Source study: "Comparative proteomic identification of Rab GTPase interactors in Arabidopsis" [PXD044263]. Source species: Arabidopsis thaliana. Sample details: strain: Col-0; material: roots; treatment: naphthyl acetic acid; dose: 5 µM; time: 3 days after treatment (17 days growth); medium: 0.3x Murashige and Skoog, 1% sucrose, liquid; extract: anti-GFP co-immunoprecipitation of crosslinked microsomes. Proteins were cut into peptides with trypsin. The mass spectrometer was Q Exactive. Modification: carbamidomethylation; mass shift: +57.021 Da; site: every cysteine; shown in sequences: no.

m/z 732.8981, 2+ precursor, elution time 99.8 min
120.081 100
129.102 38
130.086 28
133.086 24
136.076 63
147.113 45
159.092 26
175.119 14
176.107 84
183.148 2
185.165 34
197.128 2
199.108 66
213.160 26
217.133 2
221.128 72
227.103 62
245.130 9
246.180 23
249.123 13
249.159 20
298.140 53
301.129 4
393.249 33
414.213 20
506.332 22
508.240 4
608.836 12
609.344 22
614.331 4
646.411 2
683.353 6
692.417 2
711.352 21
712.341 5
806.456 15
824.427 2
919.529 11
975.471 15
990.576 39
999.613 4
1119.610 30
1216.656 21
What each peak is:
147.113 → y1
246.180 → y2
393.249 → y3
506.332 → y4
692.417 → y5
806.456 → y6
919.529 → y7
990.576 → y8
1119.610 → y9
1216.656 → y10
608.836 → y10 2+
249.123 → b2
129.102 → y1-H2O
130.086 → y1-NH3
221.128 → a2
199.108 → int TP
227.103 → int PE
298.140 → int PEA
301.129 → int NW
414.213 → int LNW
120.081 → imm F
159.092 → imm W
Call: FTPEALNWLFVK, probability 99%
Modifications: none
Mass error: +0.2 ppm
Share of listed intensity explained: 67%
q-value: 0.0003